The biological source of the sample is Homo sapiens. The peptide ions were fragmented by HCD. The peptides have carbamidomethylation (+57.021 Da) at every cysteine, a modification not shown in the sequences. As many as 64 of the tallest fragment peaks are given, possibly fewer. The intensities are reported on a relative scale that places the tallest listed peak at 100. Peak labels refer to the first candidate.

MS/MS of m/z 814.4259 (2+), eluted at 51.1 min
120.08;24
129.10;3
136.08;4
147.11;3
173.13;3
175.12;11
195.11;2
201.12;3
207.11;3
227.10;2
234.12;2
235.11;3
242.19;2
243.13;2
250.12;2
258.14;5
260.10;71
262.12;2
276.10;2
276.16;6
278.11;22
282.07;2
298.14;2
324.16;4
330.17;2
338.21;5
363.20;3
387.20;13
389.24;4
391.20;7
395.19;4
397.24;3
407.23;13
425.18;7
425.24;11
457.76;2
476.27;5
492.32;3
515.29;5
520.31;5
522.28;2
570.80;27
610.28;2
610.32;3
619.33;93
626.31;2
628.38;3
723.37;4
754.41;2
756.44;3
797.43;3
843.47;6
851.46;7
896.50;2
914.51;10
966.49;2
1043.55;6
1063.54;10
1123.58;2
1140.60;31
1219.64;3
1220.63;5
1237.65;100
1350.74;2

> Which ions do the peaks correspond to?
175.12: y1 +R
387.20: y3 +PD
515.29: y4 +K
628.38: y5 +L
756.44: y6 +Q
843.47: y7 +S
914.51: y8 +A
457.76: y8++
1043.55: y9 +E
522.28: y9++
1140.60: y10 +P
570.80: y10++
1237.65: y11 +P
619.33: y11++
1350.74: y12 +L
278.11: b2 +(+43.01)-SF
391.20: b3 +L
896.50: y8-H2O
1123.58: y10-NH3
1219.64: y11-H2O
1220.63: y11-NH3
610.32: y11-H2O++
260.10: b2-H2O
250.12: a2
363.20: a3
195.11: PP internal
227.10: PE internal
242.19: LK internal
298.14: PEA internal
324.16: PPE internal
395.19: PPEA internal
610.28: PPEASQ internal
626.31: PEASQL internal
120.08: imm F

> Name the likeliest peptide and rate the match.
(+43.01)-SFLPPEASQLKPDR (almost certain)

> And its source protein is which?
Heterogeneous nuclear ribonucleoprotein U-like protein 1 (HNRNPUL1, Q9BUJ2), residues 152 to 165.

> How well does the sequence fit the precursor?
The calculated m/z is 814.4256, so the error is +0.4 ppm.